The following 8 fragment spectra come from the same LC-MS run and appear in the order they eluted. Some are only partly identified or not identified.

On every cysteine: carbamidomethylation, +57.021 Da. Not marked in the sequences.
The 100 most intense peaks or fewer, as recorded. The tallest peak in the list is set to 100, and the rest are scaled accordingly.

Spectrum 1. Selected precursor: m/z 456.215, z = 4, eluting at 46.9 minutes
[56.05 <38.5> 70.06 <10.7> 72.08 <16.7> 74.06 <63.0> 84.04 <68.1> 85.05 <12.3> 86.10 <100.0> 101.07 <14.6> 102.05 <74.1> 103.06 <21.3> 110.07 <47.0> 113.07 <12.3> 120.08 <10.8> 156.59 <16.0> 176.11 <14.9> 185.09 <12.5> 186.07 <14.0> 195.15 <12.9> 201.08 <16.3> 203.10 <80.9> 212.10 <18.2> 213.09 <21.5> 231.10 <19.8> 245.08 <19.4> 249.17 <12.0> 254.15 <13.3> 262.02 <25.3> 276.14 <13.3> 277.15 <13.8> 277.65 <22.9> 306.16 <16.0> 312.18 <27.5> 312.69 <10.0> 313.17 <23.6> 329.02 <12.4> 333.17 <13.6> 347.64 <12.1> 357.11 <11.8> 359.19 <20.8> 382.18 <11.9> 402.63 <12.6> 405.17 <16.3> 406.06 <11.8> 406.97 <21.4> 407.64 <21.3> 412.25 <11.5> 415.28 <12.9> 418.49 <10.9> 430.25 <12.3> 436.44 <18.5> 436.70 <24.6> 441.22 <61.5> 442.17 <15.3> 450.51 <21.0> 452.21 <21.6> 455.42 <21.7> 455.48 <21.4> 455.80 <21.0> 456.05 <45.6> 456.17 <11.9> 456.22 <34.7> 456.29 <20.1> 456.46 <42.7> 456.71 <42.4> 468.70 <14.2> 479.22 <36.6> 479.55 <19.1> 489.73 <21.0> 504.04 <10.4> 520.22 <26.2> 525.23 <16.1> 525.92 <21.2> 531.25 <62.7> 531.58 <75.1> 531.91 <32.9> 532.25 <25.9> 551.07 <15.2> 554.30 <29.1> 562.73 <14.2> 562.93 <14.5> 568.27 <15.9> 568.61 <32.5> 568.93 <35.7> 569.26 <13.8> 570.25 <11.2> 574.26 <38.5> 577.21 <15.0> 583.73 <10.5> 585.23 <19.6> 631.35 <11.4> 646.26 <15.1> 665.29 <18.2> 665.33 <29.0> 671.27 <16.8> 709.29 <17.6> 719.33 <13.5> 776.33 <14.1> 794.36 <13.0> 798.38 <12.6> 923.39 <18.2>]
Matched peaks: 312.18: y2 +HR, 156.59: y2^2+, 441.22: y3 +E, 554.30: y4 +L, 277.65: y4^2+, 798.38: y6 +DE, 479.22: y11^3+, 531.25: y13^3+ +GV, 574.26: y14^3+ +E, 231.10: b2 +TE, 570.25: b10^2+, 665.33: y5-H2O, 333.17: y5-H2O^2+, 213.09: b2-H2O, 74.06: a1, 203.10: a2, 72.08: imm V, 84.04: imm E-H2O, 86.10: imm L/I, 110.07: imm H, 85.05: imm E-H2O iso1, 479.55: y11^3+ iso1, 531.58: y13^3+ iso1
Proposed peptide: TEGVHEEIEDELEHR
Conf.: 0.99
PTMs: none
Molecular formula: C75H116N22O31
Bonds covered: 8 of 14

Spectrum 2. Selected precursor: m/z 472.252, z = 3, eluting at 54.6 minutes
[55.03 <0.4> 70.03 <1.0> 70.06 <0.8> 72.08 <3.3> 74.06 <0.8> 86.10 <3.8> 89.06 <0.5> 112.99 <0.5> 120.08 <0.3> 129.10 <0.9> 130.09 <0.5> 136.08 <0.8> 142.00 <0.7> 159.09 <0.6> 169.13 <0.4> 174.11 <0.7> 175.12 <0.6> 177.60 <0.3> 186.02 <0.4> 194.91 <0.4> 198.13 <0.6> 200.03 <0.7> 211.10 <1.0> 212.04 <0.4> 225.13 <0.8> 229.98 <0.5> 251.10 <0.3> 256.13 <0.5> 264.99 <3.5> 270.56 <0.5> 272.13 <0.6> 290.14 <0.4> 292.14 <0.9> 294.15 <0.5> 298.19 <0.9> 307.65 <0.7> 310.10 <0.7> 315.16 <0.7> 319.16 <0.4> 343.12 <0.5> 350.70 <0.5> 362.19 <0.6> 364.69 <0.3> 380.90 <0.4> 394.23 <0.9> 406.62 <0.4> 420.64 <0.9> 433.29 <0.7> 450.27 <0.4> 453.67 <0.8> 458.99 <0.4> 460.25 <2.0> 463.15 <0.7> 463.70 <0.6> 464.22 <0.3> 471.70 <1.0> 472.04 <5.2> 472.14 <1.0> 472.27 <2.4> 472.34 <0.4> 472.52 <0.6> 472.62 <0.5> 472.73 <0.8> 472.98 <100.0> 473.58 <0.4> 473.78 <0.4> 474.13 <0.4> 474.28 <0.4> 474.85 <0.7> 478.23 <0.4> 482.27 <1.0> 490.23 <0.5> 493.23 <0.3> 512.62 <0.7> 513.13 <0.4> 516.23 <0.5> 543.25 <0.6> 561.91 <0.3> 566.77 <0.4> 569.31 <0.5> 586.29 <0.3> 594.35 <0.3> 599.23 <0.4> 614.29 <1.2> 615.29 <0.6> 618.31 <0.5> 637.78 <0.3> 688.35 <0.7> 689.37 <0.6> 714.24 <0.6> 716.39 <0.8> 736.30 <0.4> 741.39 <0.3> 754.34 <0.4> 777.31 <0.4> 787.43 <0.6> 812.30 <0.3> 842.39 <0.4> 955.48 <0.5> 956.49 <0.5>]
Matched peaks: 175.12: y1 +R, 460.25: y4 +VGE, 688.35: y6 +DL, 272.13: b2 +DR, 614.29: b5 +QDV, 307.65: b5^2+, 842.39: b7 +ID, 955.48: b8 +L, 72.08: imm V, 86.10: imm L/I, 615.29: b5 iso1
Proposed peptide: DRQDVIDLVGER
Conf.: 0.99
PTMs: none
Molecular formula: C58H99N19O22
Bonds covered: 6 of 11

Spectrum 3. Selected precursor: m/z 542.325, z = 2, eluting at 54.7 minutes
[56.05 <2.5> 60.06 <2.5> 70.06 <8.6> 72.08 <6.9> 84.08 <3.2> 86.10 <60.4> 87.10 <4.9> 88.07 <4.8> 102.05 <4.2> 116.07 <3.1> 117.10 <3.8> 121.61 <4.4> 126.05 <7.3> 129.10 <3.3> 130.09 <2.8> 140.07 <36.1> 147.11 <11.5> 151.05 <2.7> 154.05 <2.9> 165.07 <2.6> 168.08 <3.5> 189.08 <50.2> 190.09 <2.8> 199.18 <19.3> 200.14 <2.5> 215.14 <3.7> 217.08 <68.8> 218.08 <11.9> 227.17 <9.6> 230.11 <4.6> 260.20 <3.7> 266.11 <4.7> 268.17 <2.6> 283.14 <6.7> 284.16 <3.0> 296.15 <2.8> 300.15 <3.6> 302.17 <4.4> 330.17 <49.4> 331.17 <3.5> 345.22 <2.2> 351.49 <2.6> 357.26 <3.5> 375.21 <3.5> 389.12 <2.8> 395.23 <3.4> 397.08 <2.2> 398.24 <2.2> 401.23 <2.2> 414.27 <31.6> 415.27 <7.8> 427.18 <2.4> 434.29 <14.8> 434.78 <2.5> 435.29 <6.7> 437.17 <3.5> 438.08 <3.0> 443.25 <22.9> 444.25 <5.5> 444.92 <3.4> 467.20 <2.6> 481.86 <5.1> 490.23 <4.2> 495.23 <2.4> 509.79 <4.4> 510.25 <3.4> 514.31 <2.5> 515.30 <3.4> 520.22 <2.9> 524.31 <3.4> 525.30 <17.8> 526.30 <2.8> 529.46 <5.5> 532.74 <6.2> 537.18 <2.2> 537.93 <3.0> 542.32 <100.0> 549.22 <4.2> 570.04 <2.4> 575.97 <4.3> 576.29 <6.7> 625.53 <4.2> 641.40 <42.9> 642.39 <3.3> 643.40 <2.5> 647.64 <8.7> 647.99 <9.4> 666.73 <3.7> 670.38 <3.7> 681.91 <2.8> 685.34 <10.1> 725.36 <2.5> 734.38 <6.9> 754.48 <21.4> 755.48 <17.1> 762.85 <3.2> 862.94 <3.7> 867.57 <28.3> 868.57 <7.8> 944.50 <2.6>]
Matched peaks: 147.11: y1 +K, 260.20: y2 +L, 414.27: y4 +GP, 641.40: y6 +VQ, 754.48: y7 +L, 867.57: y8 +I, 434.29: y8^2+, 217.08: b2 +SE, 330.17: b3 +I, 443.25: b4 +L, 670.38: b6 +VQ, 129.10: y1-H2O, 130.09: y1-NH3, 525.30: y5-NH3, 524.31: b5-H2O, 189.08: a2, 302.17: a3, 199.18: int IL-CO, 227.17: int IL, 268.17: int GPL, 283.14: int QGP, 398.24: int LVQG, 70.06: imm P, 72.08: imm V, 84.08: imm K-NH3, 86.10: imm L/I, 102.05: imm E, 87.10: imm L/I iso1, 190.09: a2 iso1, 331.17: b3 iso1, 415.27: y4 iso1, 526.30: y5-NH3 iso1, 755.48: y7 iso1, 868.57: y8 iso1
Proposed peptide: SEILVQGPLK
Conf.: 0.99
PTMs: none
Molecular formula: C49H86N12O15
Bonds covered: 6 of 9

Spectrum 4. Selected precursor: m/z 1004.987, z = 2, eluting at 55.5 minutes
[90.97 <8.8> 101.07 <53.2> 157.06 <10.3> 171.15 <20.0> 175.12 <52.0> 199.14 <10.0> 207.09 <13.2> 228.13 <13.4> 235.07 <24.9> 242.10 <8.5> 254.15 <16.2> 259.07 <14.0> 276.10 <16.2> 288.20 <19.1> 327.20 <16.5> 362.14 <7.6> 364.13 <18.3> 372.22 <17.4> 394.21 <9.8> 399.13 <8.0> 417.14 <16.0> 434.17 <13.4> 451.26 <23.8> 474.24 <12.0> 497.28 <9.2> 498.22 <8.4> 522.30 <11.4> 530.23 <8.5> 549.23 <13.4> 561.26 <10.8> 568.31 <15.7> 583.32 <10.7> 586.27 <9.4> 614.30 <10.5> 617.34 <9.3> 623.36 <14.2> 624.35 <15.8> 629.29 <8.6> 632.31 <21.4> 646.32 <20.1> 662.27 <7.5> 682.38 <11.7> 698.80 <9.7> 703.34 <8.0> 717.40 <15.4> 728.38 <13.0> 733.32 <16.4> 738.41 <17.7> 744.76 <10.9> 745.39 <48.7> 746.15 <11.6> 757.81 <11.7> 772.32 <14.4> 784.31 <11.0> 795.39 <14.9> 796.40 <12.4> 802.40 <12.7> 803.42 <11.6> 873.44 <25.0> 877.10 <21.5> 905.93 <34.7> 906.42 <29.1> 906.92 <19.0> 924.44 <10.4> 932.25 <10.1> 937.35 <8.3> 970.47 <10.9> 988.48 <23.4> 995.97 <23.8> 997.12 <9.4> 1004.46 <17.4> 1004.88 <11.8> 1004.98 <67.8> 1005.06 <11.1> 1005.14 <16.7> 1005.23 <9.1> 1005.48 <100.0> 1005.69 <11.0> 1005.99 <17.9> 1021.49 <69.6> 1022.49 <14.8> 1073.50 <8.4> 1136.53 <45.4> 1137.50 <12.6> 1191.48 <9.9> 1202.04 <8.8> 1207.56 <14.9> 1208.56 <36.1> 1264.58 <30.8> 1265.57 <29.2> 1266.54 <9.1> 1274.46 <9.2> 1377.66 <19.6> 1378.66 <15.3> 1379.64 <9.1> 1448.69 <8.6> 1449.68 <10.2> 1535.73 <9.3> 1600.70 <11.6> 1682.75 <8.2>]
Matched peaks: 175.12: y1 +R, 288.20: y2 +I, 451.26: y3 +Y, 522.30: y4 +A, 623.36: y5 +T, 795.39: y7 +GD, 924.44: y8 +E, 1021.49: y9 +P, 1136.53: y10 +D, 1207.56: y11 +A, 1264.58: y12 +G, 1377.66: y13 +L, 1448.69: y14 +A, 1535.73: y15 +S, 1682.75: y16 +M[Oxidation], 905.93: y17^2+ +Q, 199.14: b2 +VV, 327.20: b3 +Q, 474.24: b4 +M[Oxidation], 561.26: b5 +S, 632.31: b6 +A, 745.39: b7 +L, 802.40: b8 +G, 873.44: b9 +A, 988.48: b10 +D, 614.30: b6-H2O, 738.41: b8-CH4SO, 970.47: b10-H2O, 171.15: a2, 995.97: precursor-H2O^2+, 1004.98: precursor^2+, 276.10: int QM[Oxidation], 434.17: int QM[Oxidation]SA, 101.07: imm Q, 796.40: y7 iso1, 1378.66: y13 iso1
Proposed peptide: VVQM[Oxidation]SALGADPEGDTAYIR
Conf.: 0.99
PTMs: oxidation on M4
Molecular formula: C85H137N23O31S
Bonds covered: 16 of 18

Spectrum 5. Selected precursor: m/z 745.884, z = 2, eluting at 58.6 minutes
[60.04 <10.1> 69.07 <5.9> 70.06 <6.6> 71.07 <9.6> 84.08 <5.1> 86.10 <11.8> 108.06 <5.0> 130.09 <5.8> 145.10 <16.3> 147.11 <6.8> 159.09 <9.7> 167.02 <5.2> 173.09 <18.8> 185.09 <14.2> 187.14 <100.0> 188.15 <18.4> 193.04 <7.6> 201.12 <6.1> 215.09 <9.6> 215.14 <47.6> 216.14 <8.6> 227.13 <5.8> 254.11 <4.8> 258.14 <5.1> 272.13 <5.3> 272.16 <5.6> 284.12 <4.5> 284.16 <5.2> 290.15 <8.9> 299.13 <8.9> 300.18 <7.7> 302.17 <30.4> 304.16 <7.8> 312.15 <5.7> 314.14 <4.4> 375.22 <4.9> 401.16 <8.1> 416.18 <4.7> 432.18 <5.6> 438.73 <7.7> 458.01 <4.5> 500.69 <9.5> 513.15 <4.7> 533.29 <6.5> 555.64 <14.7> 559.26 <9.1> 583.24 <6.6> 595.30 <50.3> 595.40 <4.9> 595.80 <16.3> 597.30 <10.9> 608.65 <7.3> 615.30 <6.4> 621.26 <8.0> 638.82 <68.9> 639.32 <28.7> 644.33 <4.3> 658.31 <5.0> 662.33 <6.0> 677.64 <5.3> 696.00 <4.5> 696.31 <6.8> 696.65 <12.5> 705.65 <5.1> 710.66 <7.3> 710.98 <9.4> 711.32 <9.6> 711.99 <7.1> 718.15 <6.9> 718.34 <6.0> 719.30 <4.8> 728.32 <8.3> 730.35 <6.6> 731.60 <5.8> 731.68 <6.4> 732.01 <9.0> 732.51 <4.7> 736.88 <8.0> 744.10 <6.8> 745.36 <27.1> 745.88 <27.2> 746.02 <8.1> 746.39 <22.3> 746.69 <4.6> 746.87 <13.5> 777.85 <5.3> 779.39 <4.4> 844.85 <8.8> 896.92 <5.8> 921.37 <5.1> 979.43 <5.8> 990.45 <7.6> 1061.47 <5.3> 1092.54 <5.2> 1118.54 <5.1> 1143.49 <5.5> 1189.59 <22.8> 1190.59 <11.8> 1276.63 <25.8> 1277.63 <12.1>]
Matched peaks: 147.11: y1 +K, 375.22: y3 +VE, 533.29: y5 +SA, 662.33: y6 +E, 438.73: y8^2+ +TL, 1092.54: y10 +SE, 1189.59: y11 +P, 595.30: y11^2+, 1276.63: y12 +S, 638.82: y12^2+, 215.14: b2 +TI, 302.17: b3 +S, 615.30: b6 +PSE, 130.09: y1-NH3, 258.14: y2-H2O, 644.33: y6-H2O, 284.16: b3-H2O, 187.14: a2, 736.88: precursor-H2O^2+, 745.88: precursor^2+, 185.09: int SP, 201.12: int IS, 401.16: int SPSE, 86.10: imm L/I, 188.15: a2 iso1, 216.14: b2 iso1, 595.80: y11^2+ iso1, 639.32: y12^2+ iso1, 1190.59: y11 iso1, 1277.63: y12 iso1
Proposed peptide: TISPSETLESAVEK
Conf.: 0.99
PTMs: none
Molecular formula: C63H107N15O26
Bonds covered: 8 of 13

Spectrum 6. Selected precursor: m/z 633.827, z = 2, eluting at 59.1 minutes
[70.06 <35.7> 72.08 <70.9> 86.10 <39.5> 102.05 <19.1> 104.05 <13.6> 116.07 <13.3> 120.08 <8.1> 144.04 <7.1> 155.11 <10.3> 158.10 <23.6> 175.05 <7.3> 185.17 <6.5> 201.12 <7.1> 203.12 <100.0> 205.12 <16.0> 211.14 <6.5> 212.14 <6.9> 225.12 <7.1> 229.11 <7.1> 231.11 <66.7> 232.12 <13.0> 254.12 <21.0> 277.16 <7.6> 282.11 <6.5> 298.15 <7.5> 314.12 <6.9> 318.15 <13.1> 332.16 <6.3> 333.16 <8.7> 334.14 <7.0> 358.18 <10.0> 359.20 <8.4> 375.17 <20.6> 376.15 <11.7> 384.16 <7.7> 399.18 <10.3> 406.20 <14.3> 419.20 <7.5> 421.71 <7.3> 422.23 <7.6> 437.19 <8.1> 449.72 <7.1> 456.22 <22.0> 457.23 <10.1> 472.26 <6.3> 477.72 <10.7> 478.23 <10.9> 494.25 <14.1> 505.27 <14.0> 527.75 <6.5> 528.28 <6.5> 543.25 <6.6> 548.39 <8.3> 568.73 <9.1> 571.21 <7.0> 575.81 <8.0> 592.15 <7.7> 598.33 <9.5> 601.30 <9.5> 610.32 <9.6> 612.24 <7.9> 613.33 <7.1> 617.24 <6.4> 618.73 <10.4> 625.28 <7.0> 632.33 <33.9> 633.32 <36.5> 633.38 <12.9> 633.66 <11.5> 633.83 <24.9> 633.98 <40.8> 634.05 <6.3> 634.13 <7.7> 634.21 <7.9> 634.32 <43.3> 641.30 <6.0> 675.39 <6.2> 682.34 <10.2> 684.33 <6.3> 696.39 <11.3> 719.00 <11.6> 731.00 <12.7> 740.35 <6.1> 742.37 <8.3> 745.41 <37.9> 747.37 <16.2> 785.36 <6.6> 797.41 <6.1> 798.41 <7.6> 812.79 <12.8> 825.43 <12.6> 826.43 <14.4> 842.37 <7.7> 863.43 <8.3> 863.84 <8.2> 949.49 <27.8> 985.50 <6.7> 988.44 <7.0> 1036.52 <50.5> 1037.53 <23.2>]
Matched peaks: 745.41: y7, 949.49: y9 +GF, 1036.52: y10 +S, 231.11: b2 +MV, 318.15: b3 +S, 375.17: b4 +G, 203.12: a2, 399.18: int PSVD, 70.06: imm P, 72.08: imm V, 86.10: imm L/I, 104.05: imm M, 120.08: imm F, 1037.53: y10 iso1
Proposed peptide: MVSGFLSPSVDK
Conf.: 0.90
PTMs: none
Molecular formula: C56H91N13O18S
Bonds covered: 4 of 11
Another precursor seems to contribute: VERIDEETVEVYTSVK, 3+, precursor 632.67. Ions: 613.33: b5, 696.39: y6, 742.37: b6, 825.43: y7

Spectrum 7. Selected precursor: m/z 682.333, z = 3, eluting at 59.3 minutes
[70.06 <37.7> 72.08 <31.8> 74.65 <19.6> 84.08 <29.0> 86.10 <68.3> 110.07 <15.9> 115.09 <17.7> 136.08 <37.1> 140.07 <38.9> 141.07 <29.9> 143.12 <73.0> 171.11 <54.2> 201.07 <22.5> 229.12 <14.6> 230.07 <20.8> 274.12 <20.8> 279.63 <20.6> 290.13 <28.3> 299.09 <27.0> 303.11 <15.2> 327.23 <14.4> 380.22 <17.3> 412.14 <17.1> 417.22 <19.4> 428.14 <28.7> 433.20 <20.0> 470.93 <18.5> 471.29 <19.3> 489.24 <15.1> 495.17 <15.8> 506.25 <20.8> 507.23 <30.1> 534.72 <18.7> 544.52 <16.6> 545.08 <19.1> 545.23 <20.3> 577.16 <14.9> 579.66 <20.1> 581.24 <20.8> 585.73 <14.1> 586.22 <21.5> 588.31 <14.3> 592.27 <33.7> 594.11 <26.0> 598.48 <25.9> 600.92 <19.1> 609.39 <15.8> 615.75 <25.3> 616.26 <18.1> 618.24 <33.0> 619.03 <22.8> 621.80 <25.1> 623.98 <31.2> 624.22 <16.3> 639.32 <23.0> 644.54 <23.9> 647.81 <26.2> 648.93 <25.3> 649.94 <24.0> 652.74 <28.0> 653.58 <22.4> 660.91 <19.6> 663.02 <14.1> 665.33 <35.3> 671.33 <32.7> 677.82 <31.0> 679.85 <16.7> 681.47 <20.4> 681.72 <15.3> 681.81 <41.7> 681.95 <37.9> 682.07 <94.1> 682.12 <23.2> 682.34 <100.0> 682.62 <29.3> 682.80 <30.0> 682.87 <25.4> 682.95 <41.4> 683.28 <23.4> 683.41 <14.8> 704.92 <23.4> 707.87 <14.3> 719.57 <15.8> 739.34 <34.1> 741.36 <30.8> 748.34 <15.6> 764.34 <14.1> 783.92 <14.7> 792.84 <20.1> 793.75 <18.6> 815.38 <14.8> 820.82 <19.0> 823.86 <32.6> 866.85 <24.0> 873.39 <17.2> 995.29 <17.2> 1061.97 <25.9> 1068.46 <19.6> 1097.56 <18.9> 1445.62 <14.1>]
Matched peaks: 815.38: y7, 679.85: y12^2+, 171.11: b2 +AV, 621.80: y11-NH3^2+, 671.33: y12-NH3^2+, 143.12: a2, 70.06: imm P, 72.08: imm V, 86.10: imm L/I, 110.07: imm H, 136.08: imm Y
Proposed peptide: AVESGDGAVYPIAGVEHMSR
Conf.: 0.60
Other possibilities: anything else (0.40)

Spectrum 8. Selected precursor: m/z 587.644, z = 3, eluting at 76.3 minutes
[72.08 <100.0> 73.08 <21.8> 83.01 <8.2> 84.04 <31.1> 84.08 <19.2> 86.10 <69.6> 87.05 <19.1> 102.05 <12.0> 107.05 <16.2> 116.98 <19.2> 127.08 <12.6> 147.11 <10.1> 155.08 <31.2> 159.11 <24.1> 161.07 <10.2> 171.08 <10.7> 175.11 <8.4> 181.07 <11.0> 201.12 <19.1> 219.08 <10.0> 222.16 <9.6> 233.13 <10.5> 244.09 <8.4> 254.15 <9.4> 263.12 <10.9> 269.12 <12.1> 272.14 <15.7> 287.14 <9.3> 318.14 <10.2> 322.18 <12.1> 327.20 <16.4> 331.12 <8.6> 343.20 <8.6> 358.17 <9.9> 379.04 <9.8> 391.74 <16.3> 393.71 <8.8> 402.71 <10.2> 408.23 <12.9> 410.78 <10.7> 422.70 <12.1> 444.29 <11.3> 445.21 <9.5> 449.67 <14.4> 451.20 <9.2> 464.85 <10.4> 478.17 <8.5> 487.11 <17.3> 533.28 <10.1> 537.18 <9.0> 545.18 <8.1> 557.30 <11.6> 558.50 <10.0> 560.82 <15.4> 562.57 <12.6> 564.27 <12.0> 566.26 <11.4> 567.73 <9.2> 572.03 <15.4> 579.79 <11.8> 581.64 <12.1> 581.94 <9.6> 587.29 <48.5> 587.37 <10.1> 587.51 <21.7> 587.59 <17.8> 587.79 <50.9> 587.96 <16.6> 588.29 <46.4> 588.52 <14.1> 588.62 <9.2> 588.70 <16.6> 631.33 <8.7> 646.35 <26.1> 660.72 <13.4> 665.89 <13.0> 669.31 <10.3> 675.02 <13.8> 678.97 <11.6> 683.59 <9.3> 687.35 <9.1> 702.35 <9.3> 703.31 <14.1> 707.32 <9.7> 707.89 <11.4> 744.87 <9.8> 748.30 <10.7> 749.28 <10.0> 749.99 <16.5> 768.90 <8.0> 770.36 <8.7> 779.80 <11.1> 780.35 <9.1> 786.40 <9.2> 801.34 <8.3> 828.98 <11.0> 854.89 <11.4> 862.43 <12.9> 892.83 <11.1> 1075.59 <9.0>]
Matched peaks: 444.29: y4, 646.35: y6 +SD, 862.43: y8 +SE, 331.12: b3 +DTN, 786.40: b8, 669.31: b7-H2O, 581.64: precursor-H2O^3+, 72.08: imm V, 84.04: imm E-H2O, 86.10: imm L/I, 87.05: imm N
Proposed peptide: DTNATAIVLSESDGLVR
Conf.: 0.90
PTMs: none
Molecular formula: C73H125N21O29
Bonds covered: 5 of 16

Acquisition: The sample under study is from Haloferax mediterranei ATCC 33500. The proteins had been digested by trypsin. Which fragmentation method? CID.